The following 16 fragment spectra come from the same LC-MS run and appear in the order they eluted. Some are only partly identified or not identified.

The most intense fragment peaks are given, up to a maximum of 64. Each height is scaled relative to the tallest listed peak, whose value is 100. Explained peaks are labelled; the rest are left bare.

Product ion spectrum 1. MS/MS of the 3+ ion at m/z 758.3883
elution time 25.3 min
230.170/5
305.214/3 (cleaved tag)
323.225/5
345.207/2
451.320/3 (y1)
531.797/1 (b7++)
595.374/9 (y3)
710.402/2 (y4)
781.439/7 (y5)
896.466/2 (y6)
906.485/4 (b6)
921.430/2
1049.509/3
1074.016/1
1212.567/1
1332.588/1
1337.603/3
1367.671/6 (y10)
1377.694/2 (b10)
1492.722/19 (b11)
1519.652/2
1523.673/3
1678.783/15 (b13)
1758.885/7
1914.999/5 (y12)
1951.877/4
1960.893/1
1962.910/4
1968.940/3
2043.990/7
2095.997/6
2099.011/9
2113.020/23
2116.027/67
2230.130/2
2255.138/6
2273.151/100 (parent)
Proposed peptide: TAADK[TMTpro]DRGEEDADGSK[TMTpro], probability 99%
Modified residues: a TMTpro tag on K5 and a TMTpro tag on K16
Elemental formula: C80[13C]14H155N23[15N]4O37
Bond coverage: 8 of 15

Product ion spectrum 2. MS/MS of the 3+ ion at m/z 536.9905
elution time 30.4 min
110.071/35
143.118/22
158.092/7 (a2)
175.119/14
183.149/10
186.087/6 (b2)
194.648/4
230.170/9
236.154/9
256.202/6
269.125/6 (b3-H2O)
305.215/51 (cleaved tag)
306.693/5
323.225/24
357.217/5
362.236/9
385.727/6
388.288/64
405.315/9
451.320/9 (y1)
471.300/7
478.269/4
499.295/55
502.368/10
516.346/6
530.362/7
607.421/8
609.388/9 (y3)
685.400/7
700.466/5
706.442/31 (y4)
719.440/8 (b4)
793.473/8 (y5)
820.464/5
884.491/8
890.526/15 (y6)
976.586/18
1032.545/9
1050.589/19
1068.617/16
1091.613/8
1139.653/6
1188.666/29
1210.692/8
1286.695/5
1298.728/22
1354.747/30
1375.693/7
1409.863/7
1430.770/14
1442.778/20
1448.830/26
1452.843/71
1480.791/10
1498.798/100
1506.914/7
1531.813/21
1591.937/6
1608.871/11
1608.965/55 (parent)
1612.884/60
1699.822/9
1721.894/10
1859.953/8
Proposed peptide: NATK[TMTpro]PSPASK[TMTpro], probability 90%
Modified residues: a TMTpro tag on K4 and a TMTpro tag on K10
Elemental formula: C58[13C]14H123N15[15N]4O21
Bond coverage: 6 of 9
Protein's organism: Rattus norvegicus

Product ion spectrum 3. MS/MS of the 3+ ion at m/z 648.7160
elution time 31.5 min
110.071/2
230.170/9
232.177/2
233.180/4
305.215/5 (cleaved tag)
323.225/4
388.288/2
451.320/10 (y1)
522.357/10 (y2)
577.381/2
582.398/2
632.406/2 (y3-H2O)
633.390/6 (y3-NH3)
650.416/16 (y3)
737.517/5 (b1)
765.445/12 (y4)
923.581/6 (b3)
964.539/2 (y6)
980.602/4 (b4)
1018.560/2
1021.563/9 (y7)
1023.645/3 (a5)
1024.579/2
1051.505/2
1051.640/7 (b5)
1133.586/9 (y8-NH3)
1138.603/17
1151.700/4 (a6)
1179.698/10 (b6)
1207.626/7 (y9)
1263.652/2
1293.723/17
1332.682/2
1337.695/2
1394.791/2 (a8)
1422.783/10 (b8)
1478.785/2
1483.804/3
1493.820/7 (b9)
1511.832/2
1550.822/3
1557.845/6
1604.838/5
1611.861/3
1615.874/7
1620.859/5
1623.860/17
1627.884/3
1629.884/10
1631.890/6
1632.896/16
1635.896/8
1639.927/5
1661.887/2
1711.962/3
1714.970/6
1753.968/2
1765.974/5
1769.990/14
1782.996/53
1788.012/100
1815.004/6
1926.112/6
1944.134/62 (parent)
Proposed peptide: [TMTpro]-K[TMTpro]GEGAQN[Deamidated]QAK[TMTpro], probability 99%
Modified residues: a TMTpro tag on the N-terminus, a TMTpro tag on K1, deamidation on N7 and a TMTpro tag on K10
Elemental formula: C65[13C]21H145N17[15N]6O26
Bond coverage: 8 of 9
Protein's organism: Rattus norvegicus

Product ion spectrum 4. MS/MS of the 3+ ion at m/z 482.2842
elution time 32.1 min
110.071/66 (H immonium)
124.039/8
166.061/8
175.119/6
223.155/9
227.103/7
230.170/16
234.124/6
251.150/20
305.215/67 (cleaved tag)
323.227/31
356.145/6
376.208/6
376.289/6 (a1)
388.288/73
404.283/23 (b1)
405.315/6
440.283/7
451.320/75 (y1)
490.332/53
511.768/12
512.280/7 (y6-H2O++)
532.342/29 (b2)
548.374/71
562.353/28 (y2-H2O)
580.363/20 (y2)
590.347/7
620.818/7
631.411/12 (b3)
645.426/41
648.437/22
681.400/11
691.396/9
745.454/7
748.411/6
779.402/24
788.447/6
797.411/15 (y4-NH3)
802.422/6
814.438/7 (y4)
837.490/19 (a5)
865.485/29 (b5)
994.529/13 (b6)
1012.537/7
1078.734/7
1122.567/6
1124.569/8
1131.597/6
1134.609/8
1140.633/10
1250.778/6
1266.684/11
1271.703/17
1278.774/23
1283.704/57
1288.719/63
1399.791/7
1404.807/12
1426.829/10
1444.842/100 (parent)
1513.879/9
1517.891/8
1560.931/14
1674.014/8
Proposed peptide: [TMTpro]-VQVN[Ammonia-loss]HEK[TMTpro], probability 55%

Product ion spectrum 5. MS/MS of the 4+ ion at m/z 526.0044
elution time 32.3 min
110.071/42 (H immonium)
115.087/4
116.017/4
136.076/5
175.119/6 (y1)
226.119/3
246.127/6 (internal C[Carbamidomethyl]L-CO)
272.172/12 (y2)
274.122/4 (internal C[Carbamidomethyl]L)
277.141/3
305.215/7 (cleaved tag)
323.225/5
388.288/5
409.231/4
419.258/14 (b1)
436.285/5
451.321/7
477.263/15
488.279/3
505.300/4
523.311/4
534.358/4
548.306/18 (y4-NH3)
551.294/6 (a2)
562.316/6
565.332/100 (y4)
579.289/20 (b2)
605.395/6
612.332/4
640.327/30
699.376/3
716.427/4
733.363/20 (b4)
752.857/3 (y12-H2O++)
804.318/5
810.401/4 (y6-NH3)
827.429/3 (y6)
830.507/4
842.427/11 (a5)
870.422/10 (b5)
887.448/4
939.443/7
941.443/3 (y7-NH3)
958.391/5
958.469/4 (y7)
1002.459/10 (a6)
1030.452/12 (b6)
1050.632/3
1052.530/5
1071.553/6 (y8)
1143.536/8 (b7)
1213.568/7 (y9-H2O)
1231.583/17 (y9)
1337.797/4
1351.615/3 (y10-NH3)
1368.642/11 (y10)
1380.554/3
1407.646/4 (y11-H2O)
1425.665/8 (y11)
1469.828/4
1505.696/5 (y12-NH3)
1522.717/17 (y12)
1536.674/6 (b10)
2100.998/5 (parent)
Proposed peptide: [TMTpro]-NC[Carbamidomethyl]PGHC[Carbamidomethyl]LMFDHRPR, probability 99%
Modified residues: a TMTpro tag on the N-terminus, carbamidomethylation on C2 and carbamidomethylation on C6
Elemental formula: C82[13C]7H138N28[15N]2O23S3
Bond coverage: 11 of 13

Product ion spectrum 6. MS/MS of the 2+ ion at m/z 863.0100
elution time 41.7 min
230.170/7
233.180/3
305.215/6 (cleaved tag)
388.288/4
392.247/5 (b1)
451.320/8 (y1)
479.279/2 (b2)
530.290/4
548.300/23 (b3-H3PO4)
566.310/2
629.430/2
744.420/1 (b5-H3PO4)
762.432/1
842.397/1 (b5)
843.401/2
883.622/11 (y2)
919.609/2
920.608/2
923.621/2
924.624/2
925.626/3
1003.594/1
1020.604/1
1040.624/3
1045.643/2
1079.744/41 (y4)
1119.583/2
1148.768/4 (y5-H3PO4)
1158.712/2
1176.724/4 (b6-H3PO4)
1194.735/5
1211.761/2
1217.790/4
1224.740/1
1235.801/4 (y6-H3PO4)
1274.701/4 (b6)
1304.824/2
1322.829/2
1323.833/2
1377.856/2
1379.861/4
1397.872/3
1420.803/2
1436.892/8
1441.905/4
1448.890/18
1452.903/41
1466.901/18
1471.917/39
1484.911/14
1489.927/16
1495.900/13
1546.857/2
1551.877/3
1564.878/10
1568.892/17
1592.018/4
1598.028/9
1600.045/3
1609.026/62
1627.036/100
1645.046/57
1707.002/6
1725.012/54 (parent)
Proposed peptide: [TMTpro]-SSS[Phospho]PVK[TMTpro]K[TMTpro], probability 98%
Modified residues: a TMTpro tag on the N-terminus, phosphorylation on S3, a TMTpro tag on K6 and a TMTpro tag on K7
Elemental formula: C55[13C]21H133N12[15N]6O23P
Bond coverage: 5 of 6

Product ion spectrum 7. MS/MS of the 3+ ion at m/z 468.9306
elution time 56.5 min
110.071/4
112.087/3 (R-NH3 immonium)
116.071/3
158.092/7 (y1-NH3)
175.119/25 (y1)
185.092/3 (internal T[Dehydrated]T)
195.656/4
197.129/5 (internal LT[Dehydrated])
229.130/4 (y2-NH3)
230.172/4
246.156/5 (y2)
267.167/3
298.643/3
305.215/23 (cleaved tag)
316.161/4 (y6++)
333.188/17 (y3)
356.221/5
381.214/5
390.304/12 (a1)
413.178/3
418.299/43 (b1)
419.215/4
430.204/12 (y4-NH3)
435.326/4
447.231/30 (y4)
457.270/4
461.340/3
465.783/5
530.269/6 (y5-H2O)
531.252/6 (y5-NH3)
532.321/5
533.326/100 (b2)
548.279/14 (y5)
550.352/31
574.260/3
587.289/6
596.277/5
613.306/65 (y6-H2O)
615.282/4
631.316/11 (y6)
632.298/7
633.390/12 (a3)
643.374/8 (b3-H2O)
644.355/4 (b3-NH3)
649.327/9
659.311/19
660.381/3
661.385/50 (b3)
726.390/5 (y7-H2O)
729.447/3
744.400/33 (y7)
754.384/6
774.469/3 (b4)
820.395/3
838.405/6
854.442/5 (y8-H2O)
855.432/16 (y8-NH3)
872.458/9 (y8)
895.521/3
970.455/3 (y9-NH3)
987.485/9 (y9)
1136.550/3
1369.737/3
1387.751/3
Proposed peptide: [TMTpro]-LDQLT[Dehydrated]TNSAR, probability 70%

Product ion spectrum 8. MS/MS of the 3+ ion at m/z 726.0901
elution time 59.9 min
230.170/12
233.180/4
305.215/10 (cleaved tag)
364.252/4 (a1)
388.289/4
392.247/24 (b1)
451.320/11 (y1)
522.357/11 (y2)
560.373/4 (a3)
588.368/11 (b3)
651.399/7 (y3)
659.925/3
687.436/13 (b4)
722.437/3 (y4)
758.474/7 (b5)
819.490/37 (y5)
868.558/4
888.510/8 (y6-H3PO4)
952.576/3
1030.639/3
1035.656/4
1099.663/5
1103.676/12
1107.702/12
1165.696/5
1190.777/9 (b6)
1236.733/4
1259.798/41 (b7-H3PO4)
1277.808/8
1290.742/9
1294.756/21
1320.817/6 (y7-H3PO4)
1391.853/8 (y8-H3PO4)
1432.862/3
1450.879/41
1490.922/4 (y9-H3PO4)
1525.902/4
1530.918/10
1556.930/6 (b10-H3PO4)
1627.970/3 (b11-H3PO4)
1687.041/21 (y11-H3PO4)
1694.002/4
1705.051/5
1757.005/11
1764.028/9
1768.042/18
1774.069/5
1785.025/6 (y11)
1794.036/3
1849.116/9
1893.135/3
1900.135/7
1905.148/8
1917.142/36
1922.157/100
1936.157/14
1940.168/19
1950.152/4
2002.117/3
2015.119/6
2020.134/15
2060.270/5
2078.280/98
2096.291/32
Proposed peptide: [TMTpro]-SPVVAK[TMTpro]S[Phospho]PAEAK[TMTpro], probability 99%
Modified residues: a TMTpro tag on the N-terminus, a TMTpro tag on K6, phosphorylation on S7 and a TMTpro tag on K12
Elemental formula: C76[13C]21H166N17[15N]6O29P
Bond coverage: 10 of 11
Protein's organism: Rattus norvegicus

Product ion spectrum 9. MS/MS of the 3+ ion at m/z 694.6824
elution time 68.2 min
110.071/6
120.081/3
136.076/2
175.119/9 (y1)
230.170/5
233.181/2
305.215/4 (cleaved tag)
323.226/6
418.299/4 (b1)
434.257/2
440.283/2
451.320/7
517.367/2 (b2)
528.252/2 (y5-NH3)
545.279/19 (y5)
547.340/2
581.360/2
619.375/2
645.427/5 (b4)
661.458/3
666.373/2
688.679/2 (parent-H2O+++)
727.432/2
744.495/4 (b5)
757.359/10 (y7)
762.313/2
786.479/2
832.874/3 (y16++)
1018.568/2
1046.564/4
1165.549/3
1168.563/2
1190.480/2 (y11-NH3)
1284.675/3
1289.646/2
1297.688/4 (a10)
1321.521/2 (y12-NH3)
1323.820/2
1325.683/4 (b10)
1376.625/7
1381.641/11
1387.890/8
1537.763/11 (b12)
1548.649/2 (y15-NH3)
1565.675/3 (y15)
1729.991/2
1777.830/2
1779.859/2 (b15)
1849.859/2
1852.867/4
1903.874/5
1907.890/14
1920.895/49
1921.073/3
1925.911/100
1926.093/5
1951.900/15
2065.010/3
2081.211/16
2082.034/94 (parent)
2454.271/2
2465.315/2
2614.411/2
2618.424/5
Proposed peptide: [TMTpro]-LVAGVMGQNEPDQGGQR with a sodium ion in place of a proton (+21.982 Da) (unlocalised), probability 90%
Protein's organism: Rattus norvegicus

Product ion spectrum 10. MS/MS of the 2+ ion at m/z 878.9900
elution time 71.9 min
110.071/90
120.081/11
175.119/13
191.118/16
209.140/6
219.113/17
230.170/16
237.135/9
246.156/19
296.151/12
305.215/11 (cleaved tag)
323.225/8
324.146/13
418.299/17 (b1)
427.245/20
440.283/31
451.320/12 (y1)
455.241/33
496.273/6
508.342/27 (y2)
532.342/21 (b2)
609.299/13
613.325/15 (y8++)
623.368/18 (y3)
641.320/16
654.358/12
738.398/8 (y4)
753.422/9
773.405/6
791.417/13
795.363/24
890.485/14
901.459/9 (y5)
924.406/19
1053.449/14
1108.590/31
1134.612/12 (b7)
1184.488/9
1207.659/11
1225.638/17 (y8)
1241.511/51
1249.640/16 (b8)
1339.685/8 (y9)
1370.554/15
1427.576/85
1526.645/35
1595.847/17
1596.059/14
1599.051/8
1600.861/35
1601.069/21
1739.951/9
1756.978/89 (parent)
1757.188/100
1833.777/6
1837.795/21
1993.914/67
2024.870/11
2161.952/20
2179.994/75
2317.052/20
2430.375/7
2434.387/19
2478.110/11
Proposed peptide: [TMTpro]-LNPNLYDN[Deamidated]GK[TMTpro], probability 90%
Modified residues: a TMTpro tag on the N-terminus, deamidation on N8 and a TMTpro tag on K10
Elemental formula: C66[13C]14H127N15[15N]4O24
Bond coverage: 7 of 9
Protein's organism: Rattus norvegicus

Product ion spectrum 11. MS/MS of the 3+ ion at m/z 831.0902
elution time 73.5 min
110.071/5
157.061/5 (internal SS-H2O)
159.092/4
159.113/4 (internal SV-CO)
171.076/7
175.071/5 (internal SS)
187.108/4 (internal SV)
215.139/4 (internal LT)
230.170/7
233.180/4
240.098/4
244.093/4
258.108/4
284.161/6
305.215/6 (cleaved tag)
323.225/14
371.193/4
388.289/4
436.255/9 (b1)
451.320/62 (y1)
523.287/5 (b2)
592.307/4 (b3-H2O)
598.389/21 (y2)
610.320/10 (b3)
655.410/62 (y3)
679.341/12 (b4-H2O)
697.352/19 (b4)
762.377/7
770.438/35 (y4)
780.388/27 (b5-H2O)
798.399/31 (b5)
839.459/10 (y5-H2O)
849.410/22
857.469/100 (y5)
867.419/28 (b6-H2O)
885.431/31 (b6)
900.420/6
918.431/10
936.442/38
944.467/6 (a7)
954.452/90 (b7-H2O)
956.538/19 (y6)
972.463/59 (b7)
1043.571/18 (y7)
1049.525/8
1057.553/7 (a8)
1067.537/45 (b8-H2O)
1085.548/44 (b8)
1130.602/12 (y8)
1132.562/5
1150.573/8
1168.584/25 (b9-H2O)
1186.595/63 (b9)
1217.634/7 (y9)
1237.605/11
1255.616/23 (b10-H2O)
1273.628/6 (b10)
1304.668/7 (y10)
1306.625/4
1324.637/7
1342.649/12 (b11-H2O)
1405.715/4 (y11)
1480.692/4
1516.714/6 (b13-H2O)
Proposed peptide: [TMTpro]-MSSSTSSLTSSSSVSDGFK[TMTpro] isolated at M+1, probability 99%
Modified residues: a TMTpro tag on the N-terminus and a TMTpro tag on K19
Elemental formula: C91[13C]14H174N22[15N]4O40S
Bond coverage: 18 of 18
Protein's organism: Rattus norvegicus

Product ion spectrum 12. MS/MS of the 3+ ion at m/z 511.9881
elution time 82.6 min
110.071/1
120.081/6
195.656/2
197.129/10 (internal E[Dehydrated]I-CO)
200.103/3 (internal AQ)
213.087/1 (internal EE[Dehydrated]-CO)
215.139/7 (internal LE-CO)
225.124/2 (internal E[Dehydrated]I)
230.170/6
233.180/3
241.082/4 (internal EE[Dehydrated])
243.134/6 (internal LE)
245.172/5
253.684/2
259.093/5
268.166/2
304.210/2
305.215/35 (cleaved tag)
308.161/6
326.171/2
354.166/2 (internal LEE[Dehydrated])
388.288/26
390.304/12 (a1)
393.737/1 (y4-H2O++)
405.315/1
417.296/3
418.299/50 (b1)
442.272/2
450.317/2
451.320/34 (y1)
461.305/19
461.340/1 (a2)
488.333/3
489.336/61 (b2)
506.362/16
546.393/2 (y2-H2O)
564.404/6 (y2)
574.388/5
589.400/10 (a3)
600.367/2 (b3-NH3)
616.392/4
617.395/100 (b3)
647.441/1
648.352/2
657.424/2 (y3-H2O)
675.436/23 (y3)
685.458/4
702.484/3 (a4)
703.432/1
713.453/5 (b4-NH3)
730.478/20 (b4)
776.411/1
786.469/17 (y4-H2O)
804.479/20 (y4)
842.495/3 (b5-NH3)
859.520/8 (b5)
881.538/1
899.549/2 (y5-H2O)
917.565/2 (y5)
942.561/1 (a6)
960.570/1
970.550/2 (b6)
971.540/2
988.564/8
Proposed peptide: [TMTpro]-IAQLEE[Dehydrated]IK[TMTpro], probability 90%
Modified residues: a TMTpro tag on the N-terminus, dehydration on E6 and a TMTpro tag on K8
Elemental formula: C58[13C]14H122N12[15N]4O19
Bond coverage: 7 of 7
Protein's organism: Rattus norvegicus

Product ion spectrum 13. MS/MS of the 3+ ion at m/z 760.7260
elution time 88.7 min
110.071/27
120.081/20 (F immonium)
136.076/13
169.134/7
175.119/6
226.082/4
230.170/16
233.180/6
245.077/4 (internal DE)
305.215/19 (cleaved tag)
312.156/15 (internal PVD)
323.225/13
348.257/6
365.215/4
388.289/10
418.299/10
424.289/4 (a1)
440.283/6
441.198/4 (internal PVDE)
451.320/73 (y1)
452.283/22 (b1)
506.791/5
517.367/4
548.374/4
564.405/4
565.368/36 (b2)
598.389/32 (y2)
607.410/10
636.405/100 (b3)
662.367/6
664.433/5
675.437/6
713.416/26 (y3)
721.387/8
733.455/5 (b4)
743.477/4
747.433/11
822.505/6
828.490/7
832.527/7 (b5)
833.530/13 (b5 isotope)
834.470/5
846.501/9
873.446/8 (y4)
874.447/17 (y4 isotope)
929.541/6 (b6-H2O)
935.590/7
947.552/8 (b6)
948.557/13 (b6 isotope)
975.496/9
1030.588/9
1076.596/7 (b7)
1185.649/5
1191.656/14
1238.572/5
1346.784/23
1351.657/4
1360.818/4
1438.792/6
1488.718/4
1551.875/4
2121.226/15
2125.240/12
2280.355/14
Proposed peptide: [TMTpro]-FLAPVDENNTC[Carbamidomethyl]DFK[TMTpro] isolated at M+2, probability 45%; alternatively [TMTpro]-FLAPVDENN[Deamidated]TC[Carbamidomethyl]DFK[TMTpro] isolated at M+1, probability 30%; alternatively [TMTpro]-FLAPVDEN[Deamidated]NTC[Carbamidomethyl]DFK[TMTpro] isolated at M+1, probability 25%
A deamidated peptide is hard to tell from a heavier isotope of the unmodified one.
Protein's organism: Rattus norvegicus

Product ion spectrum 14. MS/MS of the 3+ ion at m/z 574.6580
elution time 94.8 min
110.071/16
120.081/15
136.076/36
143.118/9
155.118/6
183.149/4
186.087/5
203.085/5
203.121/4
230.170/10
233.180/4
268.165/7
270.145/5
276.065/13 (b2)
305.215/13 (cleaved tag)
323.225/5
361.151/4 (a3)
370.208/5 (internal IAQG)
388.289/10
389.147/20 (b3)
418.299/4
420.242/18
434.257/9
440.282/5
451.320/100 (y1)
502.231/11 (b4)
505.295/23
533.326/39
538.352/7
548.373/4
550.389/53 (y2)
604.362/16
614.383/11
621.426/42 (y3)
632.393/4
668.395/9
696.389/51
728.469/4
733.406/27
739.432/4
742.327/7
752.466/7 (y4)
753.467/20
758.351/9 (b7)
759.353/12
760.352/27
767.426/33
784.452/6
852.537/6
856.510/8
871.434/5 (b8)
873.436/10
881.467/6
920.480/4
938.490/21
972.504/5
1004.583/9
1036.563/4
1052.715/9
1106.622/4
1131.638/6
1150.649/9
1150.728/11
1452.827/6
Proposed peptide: C[Carbamidomethyl]DIIAQGIVMAVK[TMTpro], probability 99%
Modified residues: carbamidomethylation on C1 and a TMTpro tag on K13
Elemental formula: C69[13C]7H133N17[15N]2O21S2
Bond coverage: 9 of 12
Protein's organism: Rattus norvegicus

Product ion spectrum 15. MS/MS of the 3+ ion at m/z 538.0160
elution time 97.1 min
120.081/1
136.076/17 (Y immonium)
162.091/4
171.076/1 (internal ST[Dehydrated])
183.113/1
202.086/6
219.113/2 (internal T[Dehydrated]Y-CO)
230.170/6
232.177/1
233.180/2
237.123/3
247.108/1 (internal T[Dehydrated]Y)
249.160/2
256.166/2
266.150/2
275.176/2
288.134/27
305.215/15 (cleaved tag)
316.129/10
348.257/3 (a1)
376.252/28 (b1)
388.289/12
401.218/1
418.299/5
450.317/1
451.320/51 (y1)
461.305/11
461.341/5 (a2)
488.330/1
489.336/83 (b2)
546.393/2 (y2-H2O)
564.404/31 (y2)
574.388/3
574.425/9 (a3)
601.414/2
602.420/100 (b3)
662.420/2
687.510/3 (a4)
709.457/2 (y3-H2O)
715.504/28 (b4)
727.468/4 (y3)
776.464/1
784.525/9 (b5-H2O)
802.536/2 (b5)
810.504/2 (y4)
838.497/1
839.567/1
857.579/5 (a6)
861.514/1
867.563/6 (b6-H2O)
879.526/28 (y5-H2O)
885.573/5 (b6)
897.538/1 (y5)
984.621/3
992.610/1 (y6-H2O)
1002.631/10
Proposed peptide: [TMTpro]-ALLLST[Dehydrated]YIK[TMTpro], probability 85%
Modified residues: a TMTpro tag on the N-terminus, dehydration on T6 and a TMTpro tag on K9
Elemental formula: C65[13C]14H132N12[15N]4O18
Bond coverage: 8 of 8

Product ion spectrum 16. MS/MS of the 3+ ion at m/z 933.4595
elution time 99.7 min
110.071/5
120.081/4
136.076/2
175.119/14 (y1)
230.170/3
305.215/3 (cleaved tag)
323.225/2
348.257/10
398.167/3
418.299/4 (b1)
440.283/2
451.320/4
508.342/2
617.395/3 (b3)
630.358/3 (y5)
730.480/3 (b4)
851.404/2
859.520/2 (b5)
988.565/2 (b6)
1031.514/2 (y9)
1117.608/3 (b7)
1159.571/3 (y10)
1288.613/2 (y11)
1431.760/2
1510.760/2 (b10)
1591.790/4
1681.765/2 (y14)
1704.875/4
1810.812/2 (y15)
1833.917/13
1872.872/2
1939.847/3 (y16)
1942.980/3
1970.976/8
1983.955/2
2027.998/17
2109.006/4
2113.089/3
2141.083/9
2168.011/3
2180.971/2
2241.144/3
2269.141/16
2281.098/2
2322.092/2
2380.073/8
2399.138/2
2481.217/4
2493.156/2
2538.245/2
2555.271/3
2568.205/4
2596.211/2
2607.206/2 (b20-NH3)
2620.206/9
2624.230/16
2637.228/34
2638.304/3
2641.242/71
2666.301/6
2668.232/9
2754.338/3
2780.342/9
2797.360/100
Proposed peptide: [TMTpro]-IAQLEEELEEEQGNTELINDR and a sodium ion in place of a proton (+21.982 Da), position not fixed by the fragments, probability 40%

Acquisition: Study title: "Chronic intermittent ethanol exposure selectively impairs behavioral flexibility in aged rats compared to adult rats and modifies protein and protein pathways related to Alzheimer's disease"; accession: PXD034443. The biological material was derived from Rattus norvegicus. Recorded for this sample: material: hippocampus; time: young adult (8 weeks old at start); tmt mix: ethanol gavage and water gavage rats; fraction: 4. Enzyme used for proteolysis: trypsin. The mass spectrometer was Q Exactive HF.